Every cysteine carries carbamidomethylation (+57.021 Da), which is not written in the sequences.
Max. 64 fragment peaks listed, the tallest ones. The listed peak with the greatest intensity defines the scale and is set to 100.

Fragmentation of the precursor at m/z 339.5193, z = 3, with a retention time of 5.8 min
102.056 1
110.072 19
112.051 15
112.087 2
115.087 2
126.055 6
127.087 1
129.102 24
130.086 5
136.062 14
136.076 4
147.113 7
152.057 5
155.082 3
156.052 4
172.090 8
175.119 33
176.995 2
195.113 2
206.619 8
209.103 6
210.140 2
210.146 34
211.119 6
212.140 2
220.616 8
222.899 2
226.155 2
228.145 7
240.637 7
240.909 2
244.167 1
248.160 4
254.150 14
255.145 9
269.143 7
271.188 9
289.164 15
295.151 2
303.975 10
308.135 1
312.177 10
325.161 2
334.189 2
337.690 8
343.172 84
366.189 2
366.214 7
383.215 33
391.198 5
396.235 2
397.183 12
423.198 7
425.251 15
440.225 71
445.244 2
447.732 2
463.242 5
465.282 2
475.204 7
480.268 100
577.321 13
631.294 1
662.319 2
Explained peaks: y1 +R (175.119), y2 +H (312.177), y3 +A (383.215), y4 +P (480.268), y4 2+ (240.637), y5 +P (577.321), y5 2+ (289.164), y6 2+ +P (337.690), b2 +AR (228.145), b3 +D (343.172), b3 2+ (172.090), b4 +P (440.225), b4 2+ (220.616), b5 2+ +P (269.143), y2-NH3 (295.151), y3-NH3 (366.189), y4-NH3 (463.242), b2-NH3 (211.119), b3-H2O (325.161), b4-NH3 (423.198), internal-PP (195.113), internal-AH (209.103), immonium H (110.072), immonium R-NH3 (112.087)
Proposed sequence: ARDPPPAHR
Confidence: 99%
PTMs: none | Chemical formula: C43H69N17O12 | Calculated mass: 1015.5312 Da | Observed mass: 1015.536 Da

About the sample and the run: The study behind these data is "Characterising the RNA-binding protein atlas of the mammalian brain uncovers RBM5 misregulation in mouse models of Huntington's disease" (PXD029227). The biological material was derived from Mus musculus. Conditions of this sample: material: brain hemisphere dissociated cells; genotype: wild type (R6/2 littermate); treatment: not cross-linked; extract: oligo(dT) pull-down of RNA-bound peptides; method: Q Exactive HF, C18 nanoLC, DDA. The digestion used trypsin. Acquired with HCD fragmentation.